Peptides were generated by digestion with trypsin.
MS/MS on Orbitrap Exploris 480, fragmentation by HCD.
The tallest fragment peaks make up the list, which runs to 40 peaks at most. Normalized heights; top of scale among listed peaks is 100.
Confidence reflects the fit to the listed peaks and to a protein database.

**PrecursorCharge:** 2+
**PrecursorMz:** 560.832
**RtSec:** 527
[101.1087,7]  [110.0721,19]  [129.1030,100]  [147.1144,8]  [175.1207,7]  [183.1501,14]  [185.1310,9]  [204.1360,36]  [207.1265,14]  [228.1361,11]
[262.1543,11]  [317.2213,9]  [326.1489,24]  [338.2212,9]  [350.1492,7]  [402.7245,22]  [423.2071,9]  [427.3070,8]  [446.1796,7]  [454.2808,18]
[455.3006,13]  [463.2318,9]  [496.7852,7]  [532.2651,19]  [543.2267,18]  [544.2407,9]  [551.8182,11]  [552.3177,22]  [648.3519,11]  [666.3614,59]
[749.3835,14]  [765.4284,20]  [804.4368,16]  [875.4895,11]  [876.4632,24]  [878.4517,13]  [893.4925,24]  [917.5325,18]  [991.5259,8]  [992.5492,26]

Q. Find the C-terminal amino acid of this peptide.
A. K = lysine.

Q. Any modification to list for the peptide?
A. The answer is no.

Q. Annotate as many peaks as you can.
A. 147.1144 -> y(1)+, 204.1360 -> y(2)+, 317.2213 -> y(3)+, 454.2808 -> y(4)+, 666.3614 -> y(6)+, 765.4284 -> y(7)+, 893.4925 -> y(8)+, 992.5492 -> y(9)+, 496.7852 -> y(9)++, 455.3006 -> b(4)+, 804.4368 -> b(7)+, 402.7245 -> b(7)++, 917.5325 -> b(8)+, 129.1030 -> y(1)-H2O+, 648.3519 -> y(6)-H2O+, 875.4895 -> y(8)-H2O+, 876.4632 -> y(8)-NH3+, 338.2212 -> b(3)-H2O+, 101.1087 -> a(1)+, 427.3070 -> a(4)+, 552.3177 -> precursor-NH3++, 228.1361 -> int(VQ), 350.1492 -> int(PDH), 463.2318 -> int(PDHI), 110.0721 -> H immonium

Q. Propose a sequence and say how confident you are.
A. KVQVPDHIGK
ID confidence: near certain
Could also be: none found

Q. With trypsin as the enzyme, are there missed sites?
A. Missed cleavage count: 1; located after K1.

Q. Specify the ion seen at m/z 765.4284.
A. m/z 765.4284 corresponds to y(7)+, i.e. the last 7 residues (VPDHIGK), charge 1+.